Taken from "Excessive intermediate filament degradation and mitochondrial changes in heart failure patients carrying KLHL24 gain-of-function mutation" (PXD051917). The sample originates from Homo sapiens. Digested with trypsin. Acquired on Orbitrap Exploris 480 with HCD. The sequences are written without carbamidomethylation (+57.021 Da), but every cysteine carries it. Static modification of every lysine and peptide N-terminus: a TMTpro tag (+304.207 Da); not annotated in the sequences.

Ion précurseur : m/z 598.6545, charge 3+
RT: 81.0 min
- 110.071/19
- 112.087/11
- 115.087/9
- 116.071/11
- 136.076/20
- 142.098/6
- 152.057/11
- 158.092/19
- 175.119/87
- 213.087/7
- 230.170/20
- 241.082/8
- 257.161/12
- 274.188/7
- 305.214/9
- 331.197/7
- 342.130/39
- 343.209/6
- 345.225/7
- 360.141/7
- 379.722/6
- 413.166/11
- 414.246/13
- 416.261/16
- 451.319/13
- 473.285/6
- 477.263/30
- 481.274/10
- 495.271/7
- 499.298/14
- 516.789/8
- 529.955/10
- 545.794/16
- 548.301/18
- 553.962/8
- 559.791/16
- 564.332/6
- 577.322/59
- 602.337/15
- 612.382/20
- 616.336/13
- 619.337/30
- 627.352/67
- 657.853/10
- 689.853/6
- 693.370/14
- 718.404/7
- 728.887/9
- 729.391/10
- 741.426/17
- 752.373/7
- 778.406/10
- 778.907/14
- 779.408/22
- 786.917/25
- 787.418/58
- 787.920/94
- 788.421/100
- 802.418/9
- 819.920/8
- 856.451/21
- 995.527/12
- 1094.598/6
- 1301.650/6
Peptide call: GDAAVRDELM[+15.9949]AAVR [99%]
Modifications: oxidation on M10
Formula: C68[13C]7H129N21[15N]2O25S
Calculated mass: 1792.9426 Da
Mass error: -0.5 ppm
Backbone bonds with an ion: 11 of 13
From protein: 26S proteasome non-ATPase regulatory subunit 6 (PSMD6, Q15008)
Location: 33-46
Order not shown by the fragments: G1-D2, R6-D7
Fragment matches: 175.119 y1+; 577.322 precursor-CH4SO+++; 787.418 y7-H2O+; 477.263 b2+; 619.337 b4+; 856.451 y8-CH4SO+; 612.382 y6-CH4SO+; 158.092 y1-NH3+; 548.301 b3+; 741.426 y7-CH4SO+; 416.261 y4+; 559.791 b8++; 499.298 y5-CH4SO+; 616.336 b9++; 257.161 y2-NH3+; 112.087 R-NH3 immonium; 305.214 cleaved tag; 345.225 y3+; 274.188 y2+; 752.373 b12-NH3++; 495.271 b7++; 718.404 b5+; 689.853 b10++